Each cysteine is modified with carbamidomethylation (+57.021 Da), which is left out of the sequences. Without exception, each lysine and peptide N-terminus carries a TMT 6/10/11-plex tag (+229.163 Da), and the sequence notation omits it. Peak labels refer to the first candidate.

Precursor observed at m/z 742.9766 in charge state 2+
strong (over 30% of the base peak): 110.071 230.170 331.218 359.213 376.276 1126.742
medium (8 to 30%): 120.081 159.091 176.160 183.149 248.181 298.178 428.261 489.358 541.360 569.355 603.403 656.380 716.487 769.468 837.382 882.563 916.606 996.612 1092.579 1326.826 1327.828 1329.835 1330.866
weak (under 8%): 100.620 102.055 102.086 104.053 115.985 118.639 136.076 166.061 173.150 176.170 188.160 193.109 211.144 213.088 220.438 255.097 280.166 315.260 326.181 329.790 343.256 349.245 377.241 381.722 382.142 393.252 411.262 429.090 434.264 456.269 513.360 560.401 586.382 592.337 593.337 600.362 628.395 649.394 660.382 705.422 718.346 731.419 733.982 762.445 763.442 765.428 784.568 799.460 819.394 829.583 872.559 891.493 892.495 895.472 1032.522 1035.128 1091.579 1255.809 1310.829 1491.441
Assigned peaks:
y1 376.28
y2 489.36
y3 603.40
y4 716.49
y5 829.58
y6 916.61
y8 1126.74
b1 359.21
b2 456.27
b3 569.36
b4 656.38
b5 769.47
b6 882.56
b7 996.61
y3-17 586.38
a1 331.22
a3 541.36
precursor-18^2 733.98
int(PLS-18) 280.17
int(PLS) 298.18
int(PLSL) 411.26
immonium E 102.06
cleaved tag 230.17
Rank 1: EPLSLINLK
ID confidence: firm, 99%
Alternatives: none in contention
Mods: only the fixed ones
Chemical formula: C63[13C]8H123N13[15N]2O18
Calculated monoisotopic mass: 1483.9380 Da
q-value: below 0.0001
Protein match: Serine/threonine-protein phosphatase PGAM5, mitochondrial (Pgam5, Q562B5)
Location: 65-73
Neutral mass: 1483.939 Da
Order not fixed by the main ion series: none

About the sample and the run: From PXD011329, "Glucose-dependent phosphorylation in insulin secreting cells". Sample organism: Rattus norvegicus. Sample conditions: strain: INS-1E; material: cell lysate; medium: Krebs-Ringer bicarbonate HEPES buffer; multiplexed conditions: high glucose 16.7 mM and low glucose 2.5 mM at 5, 30 and 60 min. Proteins were digested with trypsin. Measurements were performed with LTQ Orbitrap Elite as the instrument.